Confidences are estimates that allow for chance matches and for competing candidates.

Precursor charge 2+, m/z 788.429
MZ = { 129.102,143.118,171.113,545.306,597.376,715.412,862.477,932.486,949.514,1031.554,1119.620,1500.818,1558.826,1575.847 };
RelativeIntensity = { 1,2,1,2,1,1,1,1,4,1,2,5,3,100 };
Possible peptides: {"GLASQGISFGIKNNLG": "highly likely, 90%"}
Modified residues: none | Chemical formula: C69H114N20O22 | Backbone bonds with an ion: 7 of 15
Fragment matches: a2 at 143.118, b2 at 171.113, y5 at 545.306, y7 at 715.412, y8 at 862.477, y9-NH3 at 932.486, y9 at 949.514, b11 at 1031.554, y11 at 1119.620, b15 at 1500.818, precursor at 1575.847

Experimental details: The sample material stems from Homo sapiens. Sample conditions: run type: fraction series; strain: SK-N-MC expressing HLA-A*02:01; material: cells; health: Ewing sarcoma; treatment: untreated; extract: HLA class I peptides (bb7.2 immunoprecipitation); fraction: 4. The experiment did not involve protease digestion of the sample. The measurements were made on Orbitrap Fusion.